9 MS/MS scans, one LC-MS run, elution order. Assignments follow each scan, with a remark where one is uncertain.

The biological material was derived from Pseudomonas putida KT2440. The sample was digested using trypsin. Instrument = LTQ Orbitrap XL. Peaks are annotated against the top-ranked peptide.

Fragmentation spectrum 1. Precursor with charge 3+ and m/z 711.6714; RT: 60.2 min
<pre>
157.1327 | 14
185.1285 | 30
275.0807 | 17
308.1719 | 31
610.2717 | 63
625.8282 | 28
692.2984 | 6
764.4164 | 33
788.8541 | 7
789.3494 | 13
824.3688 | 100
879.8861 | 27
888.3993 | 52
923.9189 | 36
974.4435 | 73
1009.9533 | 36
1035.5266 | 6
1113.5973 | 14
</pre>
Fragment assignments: {"a_2": 157.1327, "b_2": 185.1285, "y_10^2+": 610.2717, "y_6": 692.2984, "y_13^2+": 788.8541, "y_13^2+ isotope": 789.3494, "y_14^2+": 824.3688, "y_15-NH3^2+": 879.8861, "y_15^2+": 888.3993, "y_16^2+": 923.9189, "y_17^2+": 974.4435, "y_18^2+": 1009.9533}
Best hit: IATAQAELDQRQDSSDNNR picked at isotope +1 (probable)
Explained intensity: 78%
Measured neutral mass: 2131.992 Da (M+1 peak)

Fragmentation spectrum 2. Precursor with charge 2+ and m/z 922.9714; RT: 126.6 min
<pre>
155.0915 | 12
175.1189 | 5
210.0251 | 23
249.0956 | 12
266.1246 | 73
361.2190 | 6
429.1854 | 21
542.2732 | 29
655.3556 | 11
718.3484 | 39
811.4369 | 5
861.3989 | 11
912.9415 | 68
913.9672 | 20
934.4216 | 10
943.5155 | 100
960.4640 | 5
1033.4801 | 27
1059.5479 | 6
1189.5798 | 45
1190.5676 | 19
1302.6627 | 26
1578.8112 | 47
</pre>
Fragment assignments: {"y_1": 175.1189, "b_2-NH3": 249.0956, "b_2": 266.1246, "y_3": 361.2190, "b_3": 429.1854, "b_4": 542.2732, "b_5": 655.3556, "y_7": 718.3484, "y_9": 934.4216, "y_12": 1189.5798, "y_13": 1302.6627, "y_15": 1578.8112}
Best hit: HQYILGVVTN[Deamidated]GNADVSR picked at isotope +1 (probable)
Explained intensity: 52%
Measured neutral mass: 1843.928 Da (M+1 peak)

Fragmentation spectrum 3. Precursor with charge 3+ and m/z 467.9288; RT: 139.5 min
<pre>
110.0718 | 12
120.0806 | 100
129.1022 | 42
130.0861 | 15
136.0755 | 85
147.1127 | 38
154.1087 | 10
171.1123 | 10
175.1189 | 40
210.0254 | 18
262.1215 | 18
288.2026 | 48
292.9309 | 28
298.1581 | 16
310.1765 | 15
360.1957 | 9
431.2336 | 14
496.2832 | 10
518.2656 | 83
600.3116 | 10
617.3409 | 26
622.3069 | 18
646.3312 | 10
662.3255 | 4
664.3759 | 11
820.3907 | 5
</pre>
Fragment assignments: {"y_1": 175.1189, "b_3-NH3": 310.1765, "y_3": 360.1957, "y_4": 431.2336, "y_5": 518.2656, "b_6": 600.3116, "y_6": 617.3409}
Best hit: VQVMAALAVSAQGR picked at isotope +1 (probable)
Explained intensity: 28%
Measured neutral mass: 1400.765 Da (M+1 peak)

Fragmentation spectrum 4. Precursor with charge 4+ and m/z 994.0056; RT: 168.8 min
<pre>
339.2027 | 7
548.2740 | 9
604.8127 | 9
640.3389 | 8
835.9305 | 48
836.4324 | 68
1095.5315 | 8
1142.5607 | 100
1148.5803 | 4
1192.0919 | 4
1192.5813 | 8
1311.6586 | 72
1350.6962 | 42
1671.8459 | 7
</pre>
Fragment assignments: {"int(PAAV)": 339.2027, "b_10^2+": 548.2740, "b_11^2+": 604.8127, "b_12^2+": 640.3389, "b_17-NH3^2+": 836.4324, "b_10": 1095.5315, "y_21^2+": 1142.5607, "y_22^2+": 1192.0919, "y_25^2+": 1311.6586, "b_13": 1350.6962, "b_17-NH3": 1671.8459}
Best hit: ALADVRPEDQLAAPAAVPELVRPTGQQAGEFGPQGEMR picked at isotope +1 (uncertain)
Measured neutral mass: 3971.993 Da (M+1 peak)

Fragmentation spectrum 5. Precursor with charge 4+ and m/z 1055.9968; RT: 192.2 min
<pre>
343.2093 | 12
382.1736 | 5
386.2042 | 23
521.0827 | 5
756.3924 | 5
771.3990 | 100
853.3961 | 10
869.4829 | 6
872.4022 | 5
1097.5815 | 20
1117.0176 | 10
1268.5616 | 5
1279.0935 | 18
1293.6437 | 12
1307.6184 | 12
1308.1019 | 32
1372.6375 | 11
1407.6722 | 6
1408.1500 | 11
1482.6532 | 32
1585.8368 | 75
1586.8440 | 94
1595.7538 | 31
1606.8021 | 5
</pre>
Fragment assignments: {"y_3": 343.2093, "y_7^2+": 386.2042, "y_7": 771.3990, "y_22^3+": 853.3961, "y_23^3+": 872.4022, "b_20^2+": 1117.0176, "b_11": 1293.6437, "y_23^2+": 1308.1019, "y_24^2+": 1372.6375, "prec^3+": 1407.6722, "y_25^2+": 1408.1500, "b_14": 1606.8021}
Best hit: IEQFFTHIGYGIAEGPEVEDDYHN[Deamidated]FEALNIPGHHPAR (outside chance) / IEQFFTHIGYGIAEGPEVEDDYHNFEALN[Deamidated]IPGHHPAR (outside chance) / IEQFFTHIGYGIAEGPEVEDDYHNFEALNIPGHHPAR picked at isotope +1 (outside chance)
Measured neutral mass: 4219.958 Da

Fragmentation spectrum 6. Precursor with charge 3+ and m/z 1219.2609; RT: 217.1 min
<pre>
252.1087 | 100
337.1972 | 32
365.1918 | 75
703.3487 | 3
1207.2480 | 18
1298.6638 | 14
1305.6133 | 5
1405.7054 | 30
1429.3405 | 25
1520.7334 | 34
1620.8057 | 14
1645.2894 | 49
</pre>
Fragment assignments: {"b_3": 252.1087, "a_4": 337.1972, "b_4": 365.1918, "y_13^2+": 703.3487, "y_13": 1405.7054, "y_14": 1520.7334, "y_29^2+": 1645.2894}
Best hit: GHGIPVYELNSVSELEFYVDGADESDAHLHLIK picked at isotope +2 (uncertain)
Measured neutral mass: 3654.761 Da (M+2 peak)

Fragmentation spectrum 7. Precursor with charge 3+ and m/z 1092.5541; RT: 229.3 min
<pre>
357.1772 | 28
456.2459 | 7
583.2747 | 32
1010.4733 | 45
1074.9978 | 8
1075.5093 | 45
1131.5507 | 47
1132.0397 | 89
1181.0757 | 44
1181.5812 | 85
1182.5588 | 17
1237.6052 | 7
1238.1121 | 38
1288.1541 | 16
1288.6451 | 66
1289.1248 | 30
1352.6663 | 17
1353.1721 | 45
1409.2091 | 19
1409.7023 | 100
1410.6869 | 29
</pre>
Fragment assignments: {"b_4": 357.1772, "b_5": 456.2459, "y_9^2+": 583.2747, "y_17^2+": 1010.4733, "y_18^2+": 1074.9978, "y_19^2+": 1131.5507, "y_20^2+": 1181.0757, "y_20^2+ isotope": 1181.5812, "y_21^2+": 1237.6052, "y_21^2+ isotope": 1238.1121, "y_22^2+": 1288.1541, "y_22^2+ isotope": 1288.6451, "y_23^2+": 1352.6663, "y_23^2+ isotope": 1353.1721, "y_24^2+": 1409.2091, "y_24^2+ isotope": 1409.7023}
Best hit: GGELVLETLVIEGDENQVLVPEDRYAQMR picked at isotope +3 (probable)
Explained intensity: 74%
Measured neutral mass: 3274.640 Da (M+3 peak)

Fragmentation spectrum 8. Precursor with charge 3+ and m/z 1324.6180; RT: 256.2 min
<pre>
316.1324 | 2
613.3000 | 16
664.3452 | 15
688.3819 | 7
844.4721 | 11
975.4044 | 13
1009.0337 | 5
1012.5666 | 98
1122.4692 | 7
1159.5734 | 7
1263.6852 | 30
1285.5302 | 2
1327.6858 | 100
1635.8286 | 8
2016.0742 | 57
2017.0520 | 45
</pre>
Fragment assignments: {"int(PAM[Oxidation])": 316.1324, "y_13^2+": 664.3452, "y_6": 688.3819, "y_8": 844.4721, "b_8": 975.4044, "y_10": 1012.5666, "b_9": 1122.4692, "y_13-CH4SO": 1263.6852, "b_10": 1285.5302, "y_13": 1327.6858}
Best hit: MTEEQQDIFYYITVMNESYQQPAM[Oxidation]PAGVEEGIIK picked at isotope +3 (uncertain)
Measured neutral mass: 3970.832 Da (M+3 peak)

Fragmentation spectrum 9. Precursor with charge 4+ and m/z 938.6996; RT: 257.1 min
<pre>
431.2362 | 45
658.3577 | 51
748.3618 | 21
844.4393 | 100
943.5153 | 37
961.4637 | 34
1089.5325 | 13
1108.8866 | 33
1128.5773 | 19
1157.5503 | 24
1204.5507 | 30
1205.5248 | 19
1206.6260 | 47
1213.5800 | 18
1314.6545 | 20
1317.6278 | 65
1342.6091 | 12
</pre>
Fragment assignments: {"y_4": 431.2362, "y_6": 658.3577, "y_7": 844.4393, "y_8": 943.5153, "y_10": 1128.5773, "y_12": 1314.6545}
Best hit: IVDPEDRNTTMLFGDAATATWMGENAVWNLGQAR picked at isotope +1 (uncertain)
Measured neutral mass: 3750.769 Da (M+1 peak)